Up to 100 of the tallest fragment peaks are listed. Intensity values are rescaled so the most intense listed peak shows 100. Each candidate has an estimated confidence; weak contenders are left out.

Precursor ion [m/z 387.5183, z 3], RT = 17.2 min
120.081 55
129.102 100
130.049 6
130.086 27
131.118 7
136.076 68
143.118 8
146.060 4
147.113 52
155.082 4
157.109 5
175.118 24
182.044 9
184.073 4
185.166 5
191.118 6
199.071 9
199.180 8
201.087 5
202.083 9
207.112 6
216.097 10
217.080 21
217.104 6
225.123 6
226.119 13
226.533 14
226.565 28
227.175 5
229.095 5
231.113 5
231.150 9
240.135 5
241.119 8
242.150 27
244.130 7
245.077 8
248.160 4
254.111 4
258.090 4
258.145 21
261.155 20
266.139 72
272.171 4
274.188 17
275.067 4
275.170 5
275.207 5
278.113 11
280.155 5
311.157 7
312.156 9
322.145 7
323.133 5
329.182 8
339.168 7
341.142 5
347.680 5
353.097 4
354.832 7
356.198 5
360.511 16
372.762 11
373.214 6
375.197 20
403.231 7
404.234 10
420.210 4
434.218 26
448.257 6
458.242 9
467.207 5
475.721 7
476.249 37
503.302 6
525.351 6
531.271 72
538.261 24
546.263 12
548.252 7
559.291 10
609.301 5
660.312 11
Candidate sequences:
1. KEAFM[Oxidation]YNNK - 0.99
PTMs: oxidation on M5 | Elemental formula: C51H77N13O16S | Precursor mass error: -0.1 ppm | Matched intensity: 41% | Bond coverage: 7 of 8 | Protein match: ABC-type sugar transport system, periplasmic component (Ferpe_0452, H9UAP9) | Residues: 116-124 | Specificity: one end was not made by the enzyme | Order taken from the database: K1-E2
Assignments:
120.081  F immonium
129.102  y1-H2O
130.086  y1-NH3
136.076  Y immonium
147.113  y1
240.135  b2-H2O
241.119  b2-NH3
244.130  y2-NH3
258.145  b2
261.155  y2
312.156  b3-NH3
329.182  b3
375.197  y3
448.257  a4
458.242  b4-H2O
476.249  b4
538.261  y4

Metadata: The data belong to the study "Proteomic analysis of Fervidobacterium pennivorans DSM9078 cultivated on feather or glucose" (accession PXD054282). The sample analysed here came from Fervidobacterium pennivorans DSM 9078. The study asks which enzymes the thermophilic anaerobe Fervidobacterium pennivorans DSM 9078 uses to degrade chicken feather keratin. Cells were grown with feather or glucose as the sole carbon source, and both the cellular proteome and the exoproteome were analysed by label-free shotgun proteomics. Experimental condition: strain: DSM 9078; genome: CP003260. Proteins were cut into peptides with trypsin. These spectra were measured on Orbitrap Exploris 480.